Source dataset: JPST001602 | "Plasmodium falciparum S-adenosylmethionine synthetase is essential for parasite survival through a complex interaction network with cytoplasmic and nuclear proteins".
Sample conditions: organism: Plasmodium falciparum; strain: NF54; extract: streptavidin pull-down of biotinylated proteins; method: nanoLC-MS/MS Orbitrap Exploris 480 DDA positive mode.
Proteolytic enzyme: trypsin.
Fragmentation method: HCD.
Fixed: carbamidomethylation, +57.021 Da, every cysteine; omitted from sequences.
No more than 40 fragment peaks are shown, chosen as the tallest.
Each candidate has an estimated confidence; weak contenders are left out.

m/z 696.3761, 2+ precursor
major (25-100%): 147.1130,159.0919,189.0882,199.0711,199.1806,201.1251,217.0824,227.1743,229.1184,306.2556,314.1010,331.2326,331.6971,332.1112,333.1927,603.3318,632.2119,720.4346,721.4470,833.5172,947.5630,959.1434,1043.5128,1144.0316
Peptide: DTDLNLFLEALK
Estimated confidence: 99%
Backbone bonds with an ion: 7 of 11
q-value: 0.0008
Annotation: 147.1130 y1, 189.0882 a2, 199.0711 b2-H2O, 201.1251 DL-CO internal, 217.0824 b2, 229.1184 DL internal, 314.1010 b3-H2O, 331.2326 y3, 332.1112 b3, 720.4346 y6, 833.5172 y7, 947.5630 y8, 1043.5128 b9-H2O